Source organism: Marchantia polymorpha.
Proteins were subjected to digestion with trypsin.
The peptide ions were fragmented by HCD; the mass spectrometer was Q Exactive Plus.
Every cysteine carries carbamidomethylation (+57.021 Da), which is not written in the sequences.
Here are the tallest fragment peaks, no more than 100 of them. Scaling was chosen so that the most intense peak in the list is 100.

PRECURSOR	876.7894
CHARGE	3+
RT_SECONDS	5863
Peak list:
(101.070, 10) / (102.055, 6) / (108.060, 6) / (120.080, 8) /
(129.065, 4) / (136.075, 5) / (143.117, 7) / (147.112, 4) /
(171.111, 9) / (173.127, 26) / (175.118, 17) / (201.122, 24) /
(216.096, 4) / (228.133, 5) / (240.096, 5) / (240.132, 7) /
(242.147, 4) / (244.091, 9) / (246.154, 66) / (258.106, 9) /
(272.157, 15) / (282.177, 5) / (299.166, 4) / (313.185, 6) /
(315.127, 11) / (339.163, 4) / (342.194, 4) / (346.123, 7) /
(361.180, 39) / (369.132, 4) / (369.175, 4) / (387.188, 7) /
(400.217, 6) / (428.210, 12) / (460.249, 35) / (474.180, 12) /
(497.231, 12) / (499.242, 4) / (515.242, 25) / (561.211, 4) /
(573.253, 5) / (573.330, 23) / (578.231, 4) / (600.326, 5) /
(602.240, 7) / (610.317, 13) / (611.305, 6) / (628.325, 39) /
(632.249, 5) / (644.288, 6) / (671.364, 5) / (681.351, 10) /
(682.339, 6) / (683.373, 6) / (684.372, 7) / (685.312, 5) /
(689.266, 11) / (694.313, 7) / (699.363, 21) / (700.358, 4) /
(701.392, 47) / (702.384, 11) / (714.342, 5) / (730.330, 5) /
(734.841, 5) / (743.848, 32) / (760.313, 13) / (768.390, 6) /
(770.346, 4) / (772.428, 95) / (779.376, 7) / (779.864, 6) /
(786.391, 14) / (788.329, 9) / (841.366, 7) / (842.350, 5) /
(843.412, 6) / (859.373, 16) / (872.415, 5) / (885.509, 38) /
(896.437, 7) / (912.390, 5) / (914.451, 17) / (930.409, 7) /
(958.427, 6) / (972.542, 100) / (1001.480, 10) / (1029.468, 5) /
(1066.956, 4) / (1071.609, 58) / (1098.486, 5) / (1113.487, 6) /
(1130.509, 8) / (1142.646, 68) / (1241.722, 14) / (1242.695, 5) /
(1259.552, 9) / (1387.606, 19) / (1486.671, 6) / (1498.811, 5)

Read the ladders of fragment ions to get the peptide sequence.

Precursor m/z = 876.7894, charge = 3+, neutral mass = 2627.346 Da.

y-ion ladder, read starting at the C-terminus, from H2O plus a proton (19.018):
y1 175.118: +156.100 = R
y2 246.154: +71.036 = A
y3 361.180: +115.026 = D
y4 460.249: +99.069 = V
y5 573.330: +113.081 = L/I
y6 701.392: +128.062 = Q
y7 772.428: +71.036 = A
y8 885.509: +113.081 = L/I
y9 972.542: +87.033 = S
y10 1071.609: +99.067 = V
y11 1142.646: +71.037 = A
y12 1241.722: +99.076 = V
y14 1498.811: +257.089 = perhaps C(+57.02) + P, or E + Q (order unknown)
Last y ion to whole peptide (MH+): 1129.54 = a gap, left open

Start at 1.007 (a proton) and follow the b series from the N-terminus:
b2 201.122: +200.115 = perhaps L/I + S, or T + V (order unknown)
b3 272.157: +71.035 = A
b4 387.188: +115.031 = D
b5 515.242: +128.054 = Q
b6 628.325: +113.083 = L/I
b7 699.363: +71.038 = A
b8 786.391: +87.028 = S
b9 843.412: +57.021 = G
b10 914.451: +71.039 = A
b11 1001.480: +87.029 = S
b12 1130.509: +129.029 = E
b13 1259.552: +129.043 = E
b14 1387.606: +128.054 = Q
b15 1486.671: +99.065 = V

From these steps alone: [200.115 Da]ADQLASGASEEQVAVSLAQLVDAR. L is written for L/I.

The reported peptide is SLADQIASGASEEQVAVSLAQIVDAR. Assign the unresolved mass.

200.115 Da is SL, whose residues add up to 200.116.
Whole peptide: calculated 2627.340 Da, measured 2627.346.

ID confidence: near certain, 99%
Interpreted peaks:
* 101.070 = Imm-Q
* 102.055 = Imm-E
* 129.065 = internal GA
* 143.117 = internal VA-CO
* 171.111 = internal VA
* 173.127 = a2
* 175.118 = y1
* 201.122 = b2
* 216.096 = internal ASG
* 228.133 = internal QV
* 240.096 = internal EQ-H2O
* 242.147 = internal QI
* 244.091 = internal DQ
* 246.154 = y2
* 258.106 = internal EQ
* 272.157 = b3
* 299.166 = internal QVA
* 313.185 = internal QIA
* 315.127 = internal ADQ
* 342.194 = y6-H2O^2
* 346.123 = internal SEE
* 361.180 = y3
* 369.175 = b4-H2O
* 387.188 = b4
* 400.217 = internal QIAS
* 428.210 = internal LADQ
* 460.249 = y4
* 474.180 = internal SEEQ
* 497.231 = b5-H2O
* 515.242 = b5
* 573.330 = y5
* 600.326 = a6
* 610.317 = b6-H2O
* 611.305 = b6-NH3
* 628.325 = b6
* 671.364 = a7
* 681.351 = b7-H2O
* 682.339 = b7-NH3
* 683.373 = y6-H2O
* 684.372 = y6-NH3
* 699.363 = b7
* 701.392 = y6
* 768.390 = b8-H2O
* 772.428 = y7
* 786.391 = b8
* 843.412 = b9
* 885.509 = y8
* 896.437 = b10-H2O
* 914.451 = b10
* 972.542 = y9
* 1001.480 = b11
* 1071.609 = y10
* 1113.487 = b12-NH3
* 1130.509 = b12
* 1142.646 = y11
* 1241.722 = y12
* 1259.552 = b13
* 1387.606 = b14
* 1486.671 = b15
* 1498.811 = y14